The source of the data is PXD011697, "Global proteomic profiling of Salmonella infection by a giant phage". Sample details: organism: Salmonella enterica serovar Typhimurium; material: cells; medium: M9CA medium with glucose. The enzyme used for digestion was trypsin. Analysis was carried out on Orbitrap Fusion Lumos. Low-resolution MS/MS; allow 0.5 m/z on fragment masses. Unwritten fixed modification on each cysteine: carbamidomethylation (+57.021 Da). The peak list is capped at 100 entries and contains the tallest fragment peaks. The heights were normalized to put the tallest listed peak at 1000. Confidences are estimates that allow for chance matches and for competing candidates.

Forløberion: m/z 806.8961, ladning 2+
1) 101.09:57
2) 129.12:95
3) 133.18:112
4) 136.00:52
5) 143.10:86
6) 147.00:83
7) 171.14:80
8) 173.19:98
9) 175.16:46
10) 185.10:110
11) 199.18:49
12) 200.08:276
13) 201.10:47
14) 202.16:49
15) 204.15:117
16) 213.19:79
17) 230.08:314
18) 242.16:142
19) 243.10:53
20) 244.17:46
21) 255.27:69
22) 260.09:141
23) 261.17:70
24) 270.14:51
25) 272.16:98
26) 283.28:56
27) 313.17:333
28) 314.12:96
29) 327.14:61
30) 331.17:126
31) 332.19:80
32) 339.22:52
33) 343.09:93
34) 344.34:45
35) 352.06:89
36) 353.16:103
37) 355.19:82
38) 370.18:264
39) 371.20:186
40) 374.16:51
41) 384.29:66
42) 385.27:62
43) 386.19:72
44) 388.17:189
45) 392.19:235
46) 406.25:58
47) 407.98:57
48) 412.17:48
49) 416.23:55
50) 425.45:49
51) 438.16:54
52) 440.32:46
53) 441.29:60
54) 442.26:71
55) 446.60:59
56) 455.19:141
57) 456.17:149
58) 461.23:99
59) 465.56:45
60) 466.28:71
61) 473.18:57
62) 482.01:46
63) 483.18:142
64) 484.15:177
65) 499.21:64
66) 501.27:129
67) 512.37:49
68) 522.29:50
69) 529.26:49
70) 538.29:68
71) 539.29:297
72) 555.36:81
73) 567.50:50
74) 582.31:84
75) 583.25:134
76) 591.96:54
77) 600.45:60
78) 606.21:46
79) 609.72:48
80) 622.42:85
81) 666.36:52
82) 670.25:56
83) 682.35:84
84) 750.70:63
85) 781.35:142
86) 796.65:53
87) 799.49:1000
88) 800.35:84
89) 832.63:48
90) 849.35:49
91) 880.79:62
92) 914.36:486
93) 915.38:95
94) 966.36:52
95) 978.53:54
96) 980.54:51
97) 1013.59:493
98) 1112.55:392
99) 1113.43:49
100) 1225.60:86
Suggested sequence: DNTGLVVDPYFSGTK
Match confidence: confident
Formula: C72H109N17O25
Precursor error: -0.3 ppm
Precursor neutral mass: 1611.778 Da
Residues the ladder does not order: D1-N2, P9-Y10, S12-T14
Labelled peaks:
| m/z | ion |
|---|---|
| 129.12 | y1-H2O |
| 136.00 | imm(Y) |
| 147.00 | y1 |
| 202.16 | a2 |
| 213.19 | b2-NH3 |
| 230.08 | b2 |
| 313.17 | b3-H2O |
| 331.17 | b3 |
| 370.18 | b4-H2O |
| 374.16 | y4-H2O |
| 388.17 | b4 |
| 392.19 | y4 |
| 473.18 | a5 |
| 483.18 | b5-H2O |
| 484.15 | b5-NH3 |
| 501.27 | b5 |
| 522.29 | y5-NH3 |
| 539.29 | y5 |
| 582.31 | b6-H2O |
| 583.25 | b6-NH3 |
| 600.45 | b6 |
| 682.35 | b7-NH3 |
| 799.49 | y7 |
| 800.35 | y7 M+1 |
| 914.36 | y8 |
| 915.38 | y8 M+1 |
| 1013.59 | y9 |
| 1112.55 | y10 |
| 1113.43 | y10 M+1 |
| 1225.60 | y11 |